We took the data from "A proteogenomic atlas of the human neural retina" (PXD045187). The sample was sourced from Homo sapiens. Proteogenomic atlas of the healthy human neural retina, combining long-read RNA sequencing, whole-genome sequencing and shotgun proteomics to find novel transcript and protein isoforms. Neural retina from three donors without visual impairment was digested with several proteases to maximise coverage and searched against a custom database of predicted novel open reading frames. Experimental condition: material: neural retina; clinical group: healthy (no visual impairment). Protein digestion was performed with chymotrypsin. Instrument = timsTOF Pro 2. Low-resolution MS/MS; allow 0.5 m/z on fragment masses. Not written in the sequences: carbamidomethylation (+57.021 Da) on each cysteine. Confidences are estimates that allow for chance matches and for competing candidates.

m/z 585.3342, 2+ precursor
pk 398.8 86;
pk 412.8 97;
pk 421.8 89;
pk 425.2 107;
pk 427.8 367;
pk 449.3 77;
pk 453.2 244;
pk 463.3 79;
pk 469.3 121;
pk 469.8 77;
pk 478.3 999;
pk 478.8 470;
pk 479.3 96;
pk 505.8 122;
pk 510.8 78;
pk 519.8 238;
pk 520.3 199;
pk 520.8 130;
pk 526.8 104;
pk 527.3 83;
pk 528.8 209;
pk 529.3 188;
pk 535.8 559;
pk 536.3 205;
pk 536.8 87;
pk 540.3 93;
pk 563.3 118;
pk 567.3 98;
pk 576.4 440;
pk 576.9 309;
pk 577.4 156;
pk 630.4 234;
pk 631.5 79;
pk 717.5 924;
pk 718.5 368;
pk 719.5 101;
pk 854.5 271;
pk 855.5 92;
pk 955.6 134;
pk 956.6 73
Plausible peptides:
1) VDTHSKRTLL (99%)
Modifications: none | Theoretical neutral mass: 1168.6564 Da | Matched intensity: 64% | Backbone bonds with an ion: 8 of 9 | Protein match: Vimentin (VIM, P08670) | Location: 434-443 | Residues whose order the peaks leave open: K6-R7
Peak identities: y5 630.4, y6 717.5, y7 854.5, y7²⁺ 427.8, y8 955.6, y8²⁺ 478.3, y9²⁺ 535.8, b4 453.2, b5 540.3, b7²⁺ 412.8, b8²⁺ 463.3, b9²⁺ 519.8, b9-H2O²⁺ 510.8, a4 425.2, prec-H2O²⁺ 576.4, y5 iso1 631.5, y6 iso1 718.5, y7 iso1 855.5, y8 iso1 956.6